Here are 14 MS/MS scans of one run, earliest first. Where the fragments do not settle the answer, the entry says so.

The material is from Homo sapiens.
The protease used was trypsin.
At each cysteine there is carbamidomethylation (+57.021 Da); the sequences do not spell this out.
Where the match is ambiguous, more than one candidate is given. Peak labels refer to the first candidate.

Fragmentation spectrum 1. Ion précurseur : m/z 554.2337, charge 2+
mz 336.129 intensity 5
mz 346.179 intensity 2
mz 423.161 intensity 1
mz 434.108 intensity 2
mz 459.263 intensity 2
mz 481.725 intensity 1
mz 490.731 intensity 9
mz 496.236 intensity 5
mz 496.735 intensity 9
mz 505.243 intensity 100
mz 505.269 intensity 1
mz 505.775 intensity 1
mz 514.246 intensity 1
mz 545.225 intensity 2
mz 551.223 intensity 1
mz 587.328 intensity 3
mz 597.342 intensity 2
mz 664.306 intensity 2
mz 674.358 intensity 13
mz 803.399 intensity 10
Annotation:
precursor-H3PO4^2: 505.243
y6: 674.358
y7: 803.399
b3-H3PO4: 336.129
y5: 587.328
b3: 434.108
precursor-H2O^2: 545.225
b6-H3PO4: 664.306
y4: 459.263
y3: 346.179
b5-H3PO4: 551.223
b4-H3PO4: 423.161
Possible sequences: {"S[+79.9663]HESQLGNR": "99%"}
Bond coverage: 5 of 8
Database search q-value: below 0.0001
From protein: Kinase suppressor of Ras 1 (KSR1, Q8IVT5)
Protein positions: 311-319
Species: Homo sapiens

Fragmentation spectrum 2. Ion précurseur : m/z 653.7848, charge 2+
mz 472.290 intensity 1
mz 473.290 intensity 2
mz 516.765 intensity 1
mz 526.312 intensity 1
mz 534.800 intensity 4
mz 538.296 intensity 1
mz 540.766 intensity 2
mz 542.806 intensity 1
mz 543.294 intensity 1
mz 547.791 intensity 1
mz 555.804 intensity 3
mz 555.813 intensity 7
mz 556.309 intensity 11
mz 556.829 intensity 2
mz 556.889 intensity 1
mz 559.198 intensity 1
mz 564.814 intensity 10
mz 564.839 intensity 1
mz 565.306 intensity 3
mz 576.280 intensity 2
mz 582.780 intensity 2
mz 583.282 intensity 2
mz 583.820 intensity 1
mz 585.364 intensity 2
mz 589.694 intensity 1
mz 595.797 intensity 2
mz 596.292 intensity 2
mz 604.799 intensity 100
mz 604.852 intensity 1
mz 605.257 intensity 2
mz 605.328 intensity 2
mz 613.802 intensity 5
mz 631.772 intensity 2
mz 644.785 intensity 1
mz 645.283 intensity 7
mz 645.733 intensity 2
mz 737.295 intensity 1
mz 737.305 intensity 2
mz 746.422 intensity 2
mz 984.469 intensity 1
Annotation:
precursor-H3PO4^2: 604.799
precursor-NH3^2: 645.283
b6-H3PO4: 737.305
y4: 472.290
precursor-H2O^2: 644.785
Possible sequences: {"S[+79.9663]RSRTS[+79.9663]PVTR": "30%", "SRS[+79.9663]RTS[+79.9663]PVTR": "15%", "S[+79.9663]RS[+79.9663]RTSPVTR": "5%", "SRSRT[+79.9663]S[+79.9663]PVTR": "5%"}
The site of the modification is ambiguous.

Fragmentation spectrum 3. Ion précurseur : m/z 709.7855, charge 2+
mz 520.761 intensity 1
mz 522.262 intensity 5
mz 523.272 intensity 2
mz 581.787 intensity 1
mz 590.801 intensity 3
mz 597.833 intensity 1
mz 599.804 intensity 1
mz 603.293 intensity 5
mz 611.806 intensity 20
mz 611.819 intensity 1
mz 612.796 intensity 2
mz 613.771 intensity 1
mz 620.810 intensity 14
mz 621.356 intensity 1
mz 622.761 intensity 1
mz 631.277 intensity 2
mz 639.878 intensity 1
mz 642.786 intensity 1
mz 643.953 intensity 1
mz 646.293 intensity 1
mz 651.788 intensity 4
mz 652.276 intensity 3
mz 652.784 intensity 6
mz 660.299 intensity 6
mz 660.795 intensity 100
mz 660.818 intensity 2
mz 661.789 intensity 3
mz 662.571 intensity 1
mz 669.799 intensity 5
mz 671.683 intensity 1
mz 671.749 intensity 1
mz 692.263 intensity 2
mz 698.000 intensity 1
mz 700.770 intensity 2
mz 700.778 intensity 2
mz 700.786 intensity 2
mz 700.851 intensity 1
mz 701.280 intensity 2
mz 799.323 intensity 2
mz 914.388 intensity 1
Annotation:
precursor-H3PO4^2: 660.795
y4: 522.262
precursor-NH3^2: 701.280
precursor-H2O^2: 700.778
b6-H3PO4: 799.323
y7-H3PO4: 914.388
Possible sequences: {"SRYS[+79.9663]RS[+79.9663]PYSR": "15%", "SRY[+79.9663]SRS[+79.9663]PYSR": "15%", "S[+79.9663]RYSRS[+79.9663]PYSR": "15%"}
The site of the modification is ambiguous.

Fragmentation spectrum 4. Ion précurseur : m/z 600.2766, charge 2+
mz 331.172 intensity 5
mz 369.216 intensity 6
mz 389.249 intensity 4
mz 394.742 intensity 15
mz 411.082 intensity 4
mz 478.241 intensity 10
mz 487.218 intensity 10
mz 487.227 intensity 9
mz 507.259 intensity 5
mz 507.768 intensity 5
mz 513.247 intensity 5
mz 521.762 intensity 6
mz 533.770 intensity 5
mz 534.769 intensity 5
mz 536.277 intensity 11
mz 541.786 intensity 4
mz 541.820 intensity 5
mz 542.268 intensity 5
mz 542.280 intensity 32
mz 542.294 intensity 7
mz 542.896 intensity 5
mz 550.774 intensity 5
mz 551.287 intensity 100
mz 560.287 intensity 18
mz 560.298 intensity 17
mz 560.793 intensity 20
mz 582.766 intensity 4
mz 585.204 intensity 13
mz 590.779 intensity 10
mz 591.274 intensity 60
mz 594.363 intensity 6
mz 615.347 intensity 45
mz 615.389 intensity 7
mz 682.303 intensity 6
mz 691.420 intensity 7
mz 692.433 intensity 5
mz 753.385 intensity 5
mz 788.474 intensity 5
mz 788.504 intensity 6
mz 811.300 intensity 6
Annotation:
precursor-H3PO4^2: 551.287
precursor-H2O^2: 591.274
y5: 615.347
b5: 585.204
b5-H3PO4: 487.227
b7: 811.300
b3: 331.172
y8^2: 513.247
y9-H3PO4^2: 507.768
y3: 389.249
Possible sequences: {"SSRSS[+79.9663]PELTR": "85%", "SSRS[+79.9663]SPELTR": "10%"}
The site of the modification is ambiguous.
Bond coverage: 4 of 9
From protein: Serine/arginine repetitive matrix protein 2 (SRRM2, Q9UQ35)
Protein positions: 1690-1699
Species: Homo sapiens

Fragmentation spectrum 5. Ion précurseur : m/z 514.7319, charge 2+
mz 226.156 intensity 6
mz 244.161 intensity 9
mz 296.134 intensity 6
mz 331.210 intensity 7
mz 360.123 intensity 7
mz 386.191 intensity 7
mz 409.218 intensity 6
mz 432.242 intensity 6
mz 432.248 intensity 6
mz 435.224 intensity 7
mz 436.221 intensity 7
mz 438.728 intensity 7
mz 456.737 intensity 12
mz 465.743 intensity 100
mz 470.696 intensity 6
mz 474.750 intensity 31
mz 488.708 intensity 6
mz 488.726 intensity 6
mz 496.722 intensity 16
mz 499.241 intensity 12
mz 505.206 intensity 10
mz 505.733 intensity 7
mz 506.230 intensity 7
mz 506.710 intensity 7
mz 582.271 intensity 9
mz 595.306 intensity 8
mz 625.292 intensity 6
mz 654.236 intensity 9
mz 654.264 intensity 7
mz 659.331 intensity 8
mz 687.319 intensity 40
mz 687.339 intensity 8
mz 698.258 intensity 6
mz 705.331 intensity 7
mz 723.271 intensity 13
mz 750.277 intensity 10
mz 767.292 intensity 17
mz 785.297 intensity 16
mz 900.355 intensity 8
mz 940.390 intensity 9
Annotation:
precursor-H3PO4^2: 465.743
b6-H3PO4: 687.319
b6-H2O: 767.292
b6: 785.297
b4-H3PO4: 499.241
y2: 244.161
y6-H3PO4: 687.339
precursor-H2O^2 13C: 506.230
precursor-H2O^2: 505.733
b5: 698.258
y2-H2O: 226.156
y4: 432.242
Possible sequences: {"SRS[+79.9663]WTSPK": "65%", "S[+79.9663]RSWTSPK": "30%"}
The site of the modification is ambiguous.
From protein: Serine/arginine-rich splicing factor 10 (SRSF10, O75494)
Protein positions: 251-258
Species: Homo sapiens

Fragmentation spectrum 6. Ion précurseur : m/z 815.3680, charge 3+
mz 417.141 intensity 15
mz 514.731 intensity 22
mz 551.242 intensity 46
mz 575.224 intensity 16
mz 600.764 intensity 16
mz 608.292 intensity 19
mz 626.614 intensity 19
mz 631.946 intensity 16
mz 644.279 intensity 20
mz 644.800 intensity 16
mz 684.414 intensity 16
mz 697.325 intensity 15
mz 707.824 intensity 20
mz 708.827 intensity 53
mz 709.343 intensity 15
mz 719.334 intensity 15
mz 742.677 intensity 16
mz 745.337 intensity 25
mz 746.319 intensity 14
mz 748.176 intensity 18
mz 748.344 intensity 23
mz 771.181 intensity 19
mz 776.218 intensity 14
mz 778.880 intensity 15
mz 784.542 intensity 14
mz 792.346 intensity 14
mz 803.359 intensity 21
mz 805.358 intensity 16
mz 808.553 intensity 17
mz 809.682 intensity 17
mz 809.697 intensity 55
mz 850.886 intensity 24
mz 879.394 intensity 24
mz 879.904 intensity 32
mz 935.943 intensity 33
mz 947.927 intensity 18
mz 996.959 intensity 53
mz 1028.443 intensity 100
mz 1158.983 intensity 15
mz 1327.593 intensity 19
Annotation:
y9: 1028.443
precursor-NH3^3: 809.697
b14^2: 708.827
y19^2: 996.959
b5: 551.242
b7: 745.337
b15-H2O^2: 748.344
y9^2: 514.731
y13^2: 707.824
y12: 1327.593
y4: 575.224
y20^3: 719.334
Possible sequences: {"NSSYVHGGLDSNGKPADAVY[+79.9663]GQK": "90%"}
Bond coverage: 8 of 22
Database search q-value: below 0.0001
From protein: Ras GTPase-activating protein-binding protein 1 (G3BP1, Q13283)
Protein positions: 37-59
Species: Homo sapiens

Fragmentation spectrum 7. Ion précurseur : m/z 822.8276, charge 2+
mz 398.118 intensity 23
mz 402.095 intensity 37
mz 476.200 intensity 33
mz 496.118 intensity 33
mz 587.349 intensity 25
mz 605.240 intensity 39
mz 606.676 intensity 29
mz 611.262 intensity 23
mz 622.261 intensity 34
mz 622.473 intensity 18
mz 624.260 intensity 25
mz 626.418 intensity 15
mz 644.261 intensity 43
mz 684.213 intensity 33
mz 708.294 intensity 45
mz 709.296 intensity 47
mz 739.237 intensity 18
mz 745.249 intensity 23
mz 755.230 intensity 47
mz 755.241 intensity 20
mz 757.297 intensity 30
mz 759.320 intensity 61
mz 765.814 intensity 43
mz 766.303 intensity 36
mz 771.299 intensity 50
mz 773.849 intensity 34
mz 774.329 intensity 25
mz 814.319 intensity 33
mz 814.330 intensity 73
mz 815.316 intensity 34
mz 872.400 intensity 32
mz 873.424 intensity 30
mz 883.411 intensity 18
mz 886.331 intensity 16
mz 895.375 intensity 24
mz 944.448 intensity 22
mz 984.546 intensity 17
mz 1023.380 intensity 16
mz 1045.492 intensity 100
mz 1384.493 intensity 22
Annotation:
y6: 759.320
y12^2: 708.294
y10^2: 644.261
y5-NH3: 605.240
y5: 622.261
precursor-NH3^2: 814.319
y7: 872.400
b7-H2O: 755.241
b8: 886.331
b9: 1023.380
Possible sequences: {"DNAGY[+79.9663]TALHEACSR": "90%"}
Bond coverage: 5 of 13
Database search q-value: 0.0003
From protein: BCL-6 corepressor-like protein 1 (BCORL1, Q5H9F3)
Protein positions: 1527-1540
Species: Homo sapiens

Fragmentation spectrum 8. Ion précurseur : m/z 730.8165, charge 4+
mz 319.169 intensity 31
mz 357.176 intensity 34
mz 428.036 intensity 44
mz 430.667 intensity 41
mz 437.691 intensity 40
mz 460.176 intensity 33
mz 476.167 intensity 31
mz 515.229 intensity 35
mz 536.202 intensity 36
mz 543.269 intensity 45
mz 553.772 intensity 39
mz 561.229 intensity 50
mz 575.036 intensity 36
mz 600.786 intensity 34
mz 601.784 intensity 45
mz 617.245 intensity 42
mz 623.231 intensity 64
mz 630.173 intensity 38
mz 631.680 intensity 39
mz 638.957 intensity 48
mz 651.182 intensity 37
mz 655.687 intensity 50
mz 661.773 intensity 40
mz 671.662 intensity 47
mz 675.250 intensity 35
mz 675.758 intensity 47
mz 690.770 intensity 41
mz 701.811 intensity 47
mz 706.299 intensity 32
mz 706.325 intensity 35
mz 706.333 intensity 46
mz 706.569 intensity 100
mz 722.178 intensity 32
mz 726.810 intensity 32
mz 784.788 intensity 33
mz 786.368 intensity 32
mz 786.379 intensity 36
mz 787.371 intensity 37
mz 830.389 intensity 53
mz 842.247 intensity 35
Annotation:
precursor-H3PO4^4 13C: 706.569
b14^2 13C: 675.758
y11^2: 543.269
y17^2: 786.379
b14^2: 675.250
precursor-H3PO4^4: 706.325
y12^2: 600.786
b17-H3PO4^2: 726.810
y3: 319.169
Possible sequences: {"TS[+79.9663]PADHGGSVGSESGGSAVDSVAGEHSVSGR": "30%", "TSPADHGGS[+79.9663]VGSESGGSAVDSVAGEHSVSGR": "15%", "TSPADHGGSVGS[+79.9663]ESGGSAVDSVAGEHSVSGR": "5%", "T[+79.9663]SPADHGGSVGSESGGSAVDSVAGEHSVSGR": "5%"}
The site of the modification is ambiguous.

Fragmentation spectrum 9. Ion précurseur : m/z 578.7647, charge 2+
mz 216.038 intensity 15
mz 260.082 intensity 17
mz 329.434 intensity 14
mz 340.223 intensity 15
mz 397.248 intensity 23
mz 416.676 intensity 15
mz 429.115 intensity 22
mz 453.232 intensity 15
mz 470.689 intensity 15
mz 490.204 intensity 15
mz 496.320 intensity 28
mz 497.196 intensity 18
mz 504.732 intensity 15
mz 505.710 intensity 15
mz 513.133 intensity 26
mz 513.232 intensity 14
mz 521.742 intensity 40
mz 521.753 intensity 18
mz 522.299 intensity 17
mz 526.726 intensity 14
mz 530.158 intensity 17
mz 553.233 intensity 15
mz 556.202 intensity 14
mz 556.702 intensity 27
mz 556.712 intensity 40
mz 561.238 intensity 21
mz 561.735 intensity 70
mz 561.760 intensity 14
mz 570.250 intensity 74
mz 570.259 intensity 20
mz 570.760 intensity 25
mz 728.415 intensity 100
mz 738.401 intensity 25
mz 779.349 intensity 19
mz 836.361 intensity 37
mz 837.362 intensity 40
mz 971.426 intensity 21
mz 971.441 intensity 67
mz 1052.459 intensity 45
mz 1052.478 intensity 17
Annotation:
y6: 728.415
precursor-NH3^2: 570.250
y7: 971.441
y8^2: 521.742
y4: 496.320
b4-NH3: 513.133
y3: 397.248
b3: 429.115
b8-NH3^2: 497.196
b4: 530.158
b8^2: 505.710
y8-NH3^2: 513.232
Possible sequences: {"NAY[+79.9663]TMVLHK": "99%"}
Bond coverage: 7 of 8
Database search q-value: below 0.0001
From protein: Cullin-3 (CUL3, Q13618)
Protein positions: 60-68
Species: Homo sapiens

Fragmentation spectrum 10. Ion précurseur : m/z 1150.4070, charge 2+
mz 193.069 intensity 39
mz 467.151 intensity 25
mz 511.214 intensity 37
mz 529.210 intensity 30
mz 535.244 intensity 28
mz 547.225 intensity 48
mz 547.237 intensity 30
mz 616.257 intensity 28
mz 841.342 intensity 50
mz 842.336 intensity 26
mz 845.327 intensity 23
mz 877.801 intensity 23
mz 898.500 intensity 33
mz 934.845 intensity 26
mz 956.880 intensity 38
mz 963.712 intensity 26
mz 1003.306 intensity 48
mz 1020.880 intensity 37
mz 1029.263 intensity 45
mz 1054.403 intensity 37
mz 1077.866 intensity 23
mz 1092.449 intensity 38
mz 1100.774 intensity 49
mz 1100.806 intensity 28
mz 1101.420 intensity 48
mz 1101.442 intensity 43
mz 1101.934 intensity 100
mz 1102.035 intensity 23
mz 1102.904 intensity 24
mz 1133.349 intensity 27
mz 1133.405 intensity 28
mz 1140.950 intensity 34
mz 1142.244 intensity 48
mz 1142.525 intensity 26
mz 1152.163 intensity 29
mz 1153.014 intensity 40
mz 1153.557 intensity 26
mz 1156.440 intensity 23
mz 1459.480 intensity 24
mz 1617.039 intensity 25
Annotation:
y6: 841.342
precursor-H3PO4^2: 1101.420
y18^2: 1020.880
b6: 547.237
b7-H3PO4: 616.257
b15: 1459.480
y9: 1156.440
Possible sequences: {"GSDSSLS[+79.9663]GNSDGGEEFCEEEK": "50%", "GSDSSLSGNS[+79.9663]DGGEEFCEEEK": "35%"}
The site of the modification is ambiguous.
From protein: Serum response factor-binding protein 1 (SRFBP1, Q8NEF9)
Protein positions: 238-258
Species: Homo sapiens

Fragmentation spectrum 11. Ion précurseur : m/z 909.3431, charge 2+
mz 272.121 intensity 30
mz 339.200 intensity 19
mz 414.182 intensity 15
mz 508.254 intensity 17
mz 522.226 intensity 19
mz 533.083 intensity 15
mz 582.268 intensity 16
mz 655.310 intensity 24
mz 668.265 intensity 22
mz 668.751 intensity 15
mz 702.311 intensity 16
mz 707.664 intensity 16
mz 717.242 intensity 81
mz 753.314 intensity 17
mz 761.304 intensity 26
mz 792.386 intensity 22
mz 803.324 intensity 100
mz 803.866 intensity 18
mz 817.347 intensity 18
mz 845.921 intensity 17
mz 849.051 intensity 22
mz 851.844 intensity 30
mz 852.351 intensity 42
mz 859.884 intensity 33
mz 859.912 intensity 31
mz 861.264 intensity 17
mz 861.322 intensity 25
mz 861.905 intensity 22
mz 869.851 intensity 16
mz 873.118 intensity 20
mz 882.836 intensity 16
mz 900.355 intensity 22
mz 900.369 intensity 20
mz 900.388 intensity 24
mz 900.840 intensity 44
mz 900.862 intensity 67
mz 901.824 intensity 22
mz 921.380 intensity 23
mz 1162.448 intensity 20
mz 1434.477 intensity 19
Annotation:
y12^2: 717.242
precursor-NH3^2: 900.840
b3: 272.121
y12-H3PO4^2: 668.265
precursor-H2O^2: 900.355
y4: 522.226
y14-H3PO4^2: 753.314
Possible sequences: {"VDGIPNDSS[+79.9663]DSEMEDK": "35%", "VDGIPNDS[+79.9663]SDSEMEDK": "30%", "VDGIPNDSSDS[+79.9663]EMEDK": "25%"}
The site of the modification is ambiguous.
From protein: 3'-5' RNA helicase YTHDC2 (YTHDC2, Q9H6S0)
Protein positions: 1082-1097
Species: Homo sapiens

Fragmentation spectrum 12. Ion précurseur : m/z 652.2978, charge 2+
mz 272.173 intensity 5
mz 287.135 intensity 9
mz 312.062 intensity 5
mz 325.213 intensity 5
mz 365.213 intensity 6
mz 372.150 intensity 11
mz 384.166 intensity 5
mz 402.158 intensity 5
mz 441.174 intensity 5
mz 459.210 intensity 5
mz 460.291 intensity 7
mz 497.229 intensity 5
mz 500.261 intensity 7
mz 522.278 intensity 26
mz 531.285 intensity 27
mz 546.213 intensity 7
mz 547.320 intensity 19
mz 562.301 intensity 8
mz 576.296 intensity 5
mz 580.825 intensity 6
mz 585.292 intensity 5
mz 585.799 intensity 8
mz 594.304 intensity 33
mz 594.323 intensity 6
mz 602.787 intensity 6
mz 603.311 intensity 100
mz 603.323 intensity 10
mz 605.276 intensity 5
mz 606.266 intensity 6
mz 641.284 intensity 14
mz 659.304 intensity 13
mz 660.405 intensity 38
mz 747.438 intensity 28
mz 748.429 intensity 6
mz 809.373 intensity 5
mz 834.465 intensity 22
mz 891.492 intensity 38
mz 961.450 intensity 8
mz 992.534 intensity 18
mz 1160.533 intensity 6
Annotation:
precursor-H3PO4^2: 603.311
y9: 891.492
y6: 660.405
y7: 747.438
y11-H3PO4^2: 531.285
y8: 834.465
y5: 547.320
y10: 992.534
b8-H3PO4: 659.304
b5-H3PO4: 372.150
b7-H3PO4: 546.213
y4: 460.291
y7-H2O^2: 365.213
b3: 312.062
Possible sequences: {"SGS[+79.9663]TGSSLSVSVR": "70%", "S[+79.9663]GSTGSSLSVSVR": "25%"}
The site of the modification is ambiguous.
From protein: Brefeldin A-inhibited guanine nucleotide-exchange protein 3 (ARFGEF3, Q5TH69)
Protein positions: 2095-2107
Species: Homo sapiens

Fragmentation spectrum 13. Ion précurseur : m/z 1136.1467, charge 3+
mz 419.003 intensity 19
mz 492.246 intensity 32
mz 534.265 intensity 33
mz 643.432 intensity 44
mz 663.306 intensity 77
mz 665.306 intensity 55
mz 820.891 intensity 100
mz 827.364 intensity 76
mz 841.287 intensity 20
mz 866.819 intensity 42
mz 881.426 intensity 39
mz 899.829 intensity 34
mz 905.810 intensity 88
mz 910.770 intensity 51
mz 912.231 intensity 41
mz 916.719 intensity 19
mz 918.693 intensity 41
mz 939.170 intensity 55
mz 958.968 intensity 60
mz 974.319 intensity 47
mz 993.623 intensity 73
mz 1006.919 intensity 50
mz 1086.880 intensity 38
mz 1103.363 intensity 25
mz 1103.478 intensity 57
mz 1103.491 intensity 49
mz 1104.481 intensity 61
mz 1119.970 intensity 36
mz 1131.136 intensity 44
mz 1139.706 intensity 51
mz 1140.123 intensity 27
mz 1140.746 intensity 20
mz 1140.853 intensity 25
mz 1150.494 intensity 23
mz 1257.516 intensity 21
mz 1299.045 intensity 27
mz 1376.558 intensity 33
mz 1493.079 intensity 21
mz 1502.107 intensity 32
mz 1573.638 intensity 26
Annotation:
y6: 663.306
precursor-H3PO4^3: 1103.478
b22-H2O^2: 1119.970
y5: 534.265
b5: 492.246
b25-H2O^2: 1299.045
y10: 1150.494
b24^2: 1257.516
Possible sequences: {"AAFTTPDHAPLS[+79.9663]PQSSVAS[+79.9663]SGSEQTEEQGSSR": "15%", "AAFTTPDHAPLS[+79.9663]PQSSVASS[+79.9663]GSEQTEEQGSSR": "10%", "AAFTTPDHAPLS[+79.9663]PQSSVASSGS[+79.9663]EQTEEQGSSR": "10%"}
The site of the modification is ambiguous.

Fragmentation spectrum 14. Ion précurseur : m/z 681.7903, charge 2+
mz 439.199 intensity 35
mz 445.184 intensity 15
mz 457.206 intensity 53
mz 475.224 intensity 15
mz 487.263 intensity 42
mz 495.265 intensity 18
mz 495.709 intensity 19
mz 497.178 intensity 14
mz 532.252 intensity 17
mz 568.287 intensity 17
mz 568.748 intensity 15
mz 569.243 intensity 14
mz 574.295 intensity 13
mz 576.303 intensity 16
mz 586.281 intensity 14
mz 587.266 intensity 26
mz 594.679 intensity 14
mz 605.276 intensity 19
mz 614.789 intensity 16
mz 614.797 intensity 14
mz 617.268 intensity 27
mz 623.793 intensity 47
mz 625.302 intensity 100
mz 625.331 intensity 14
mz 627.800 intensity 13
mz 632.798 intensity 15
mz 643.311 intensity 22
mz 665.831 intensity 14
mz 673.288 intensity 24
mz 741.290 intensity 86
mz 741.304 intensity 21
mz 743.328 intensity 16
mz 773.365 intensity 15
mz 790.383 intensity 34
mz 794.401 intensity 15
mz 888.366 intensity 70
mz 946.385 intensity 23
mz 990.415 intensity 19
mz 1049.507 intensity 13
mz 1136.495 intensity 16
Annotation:
y7: 741.290
y8: 888.366
b4-H2O: 457.206
y5: 487.263
y8-H3PO4: 790.383
y11^2: 617.268
precursor-NH3^2: 673.288
y7-H3PO4: 643.311
y11-H3PO4^2: 568.287
y10: 1136.495
precursor-H3PO4^2: 632.798
y10^2: 568.748
b4: 475.224
y6: 574.295
Possible sequences: {"EPFTFS[+79.9663]SPASGR": "80%", "EPFTFSS[+79.9663]PASGR": "20%"}
The site of the modification is ambiguous.
From protein: Transcription initiation factor TFIID subunit 2 (TAF2, Q6P1X5)
Protein positions: 1179-1190
Species: Homo sapiens